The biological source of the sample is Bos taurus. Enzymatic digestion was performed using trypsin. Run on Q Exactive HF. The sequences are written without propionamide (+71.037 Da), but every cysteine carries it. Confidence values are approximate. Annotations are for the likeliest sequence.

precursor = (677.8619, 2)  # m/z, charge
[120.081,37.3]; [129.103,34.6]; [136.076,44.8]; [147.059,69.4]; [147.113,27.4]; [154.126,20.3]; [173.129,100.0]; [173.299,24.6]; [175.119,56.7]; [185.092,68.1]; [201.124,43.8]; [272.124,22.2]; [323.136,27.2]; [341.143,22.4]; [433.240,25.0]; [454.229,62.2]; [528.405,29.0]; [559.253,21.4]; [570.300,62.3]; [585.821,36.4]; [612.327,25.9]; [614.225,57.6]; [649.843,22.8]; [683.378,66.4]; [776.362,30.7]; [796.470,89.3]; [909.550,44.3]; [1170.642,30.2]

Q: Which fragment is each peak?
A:
  129.103 y1-H2O
  147.113 y1
  185.092 b2
  272.124 b3
  433.240 y4
  559.253 b5
  570.300 y5
  585.821 y10²⁺
  612.327 y11-H2O²⁺
  683.378 y6
  796.470 y7
  909.550 y8
  1170.642 y10

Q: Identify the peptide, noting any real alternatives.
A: (+42.01)-AASCILLHTGQK
Posterior probability: 0.99

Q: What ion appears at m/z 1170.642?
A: It is y10 at m/z 1170.642: the last 10 residues (SCILLHTGQK), charge 1+.

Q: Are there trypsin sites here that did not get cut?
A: None.